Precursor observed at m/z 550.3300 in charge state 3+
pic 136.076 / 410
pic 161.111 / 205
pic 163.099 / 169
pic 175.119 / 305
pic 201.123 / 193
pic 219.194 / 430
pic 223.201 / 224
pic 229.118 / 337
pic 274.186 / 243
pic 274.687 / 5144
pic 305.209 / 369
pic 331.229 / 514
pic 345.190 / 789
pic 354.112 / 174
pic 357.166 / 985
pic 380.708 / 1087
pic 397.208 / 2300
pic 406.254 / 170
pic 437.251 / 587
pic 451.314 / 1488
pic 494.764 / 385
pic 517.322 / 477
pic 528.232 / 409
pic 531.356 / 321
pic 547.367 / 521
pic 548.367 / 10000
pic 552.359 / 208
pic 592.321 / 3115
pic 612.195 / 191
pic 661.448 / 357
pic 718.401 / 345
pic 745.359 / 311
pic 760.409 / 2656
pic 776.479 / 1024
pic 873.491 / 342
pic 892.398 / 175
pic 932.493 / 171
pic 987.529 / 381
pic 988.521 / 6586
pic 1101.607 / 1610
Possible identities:
1. [iTRAQ8plex]-TGEPALDLPK[iTRAQ8plex], probability 99%
Mass error: +1.5 ppm | Bond coverage: 7 of 9 | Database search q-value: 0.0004 | Taxon: Phaeodactylum tricornutum
Peak annotations:
* 201.123 = int LD-CO
* 229.118 = int LD
* 274.687 = y2++
* 305.209 = intact tag
* 331.229 = y3++
* 397.208 = int PALD
* 406.254 = b1
* 451.314 = y1
* 548.367 = y2
* 592.321 = b3
* 661.448 = y3
* 760.409 = b5
* 776.479 = y4
* 873.491 = b6
* 988.521 = b7
* 1101.607 = b8

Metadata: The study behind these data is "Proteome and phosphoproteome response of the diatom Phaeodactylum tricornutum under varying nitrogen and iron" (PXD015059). Sample species: Phaeodactylum tricornutum. Conditions of this sample: material: cells. The protein sample was treated with trypsin for digestion. Instrument used: LTQ Orbitrap Velos.